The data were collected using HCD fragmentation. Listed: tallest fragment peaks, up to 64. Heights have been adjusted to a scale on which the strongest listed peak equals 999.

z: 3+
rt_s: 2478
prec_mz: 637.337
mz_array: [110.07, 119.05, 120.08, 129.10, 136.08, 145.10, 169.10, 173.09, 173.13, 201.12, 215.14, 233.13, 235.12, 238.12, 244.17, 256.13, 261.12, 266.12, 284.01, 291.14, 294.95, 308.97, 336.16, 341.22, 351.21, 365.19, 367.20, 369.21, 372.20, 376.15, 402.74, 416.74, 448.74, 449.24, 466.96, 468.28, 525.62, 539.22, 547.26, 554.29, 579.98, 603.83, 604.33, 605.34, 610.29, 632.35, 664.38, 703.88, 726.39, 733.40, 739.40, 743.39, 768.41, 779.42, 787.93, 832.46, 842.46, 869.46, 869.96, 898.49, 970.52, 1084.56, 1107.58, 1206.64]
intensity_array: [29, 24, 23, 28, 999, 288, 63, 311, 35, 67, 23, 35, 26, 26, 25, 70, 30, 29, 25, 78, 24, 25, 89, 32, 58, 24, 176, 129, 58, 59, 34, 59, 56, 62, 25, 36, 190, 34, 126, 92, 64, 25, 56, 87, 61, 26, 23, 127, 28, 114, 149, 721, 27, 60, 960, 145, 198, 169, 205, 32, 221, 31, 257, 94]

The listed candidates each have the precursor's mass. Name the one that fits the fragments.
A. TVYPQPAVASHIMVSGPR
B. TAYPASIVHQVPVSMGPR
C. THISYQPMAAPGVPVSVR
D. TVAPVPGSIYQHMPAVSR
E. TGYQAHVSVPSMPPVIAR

Best fit: B

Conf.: secure
What each peak is:
547.26 → y5
743.39 → y7
372.20 → y7^2
842.46 → y8
970.52 → y9
1107.58 → y10
554.29 → y10^2
1206.64 → y11
603.83 → y11^2
703.88 → y13^2
739.40 → y14^2
787.93 → y15^2
525.62 → y15^3
869.46 → y16^2
579.98 → y16^3
173.09 → b2
336.16 → b3
779.42 → y15-NH3^2
145.10 → a2
169.10 → int. PA
173.13 → int. SI-CO
201.12 → int. SI
233.13 → int. YP-CO
238.12 → int. PAS-H2O
256.13 → int. PAS
261.12 → int. YP
266.12 → int. HQ
365.19 → int. VHQ
369.21 → int. PASI
468.28 → int. PASIV
605.34 → int. PASIVH
110.07 → H immonium
136.08 → Y immonium
869.96 → y16^2 13C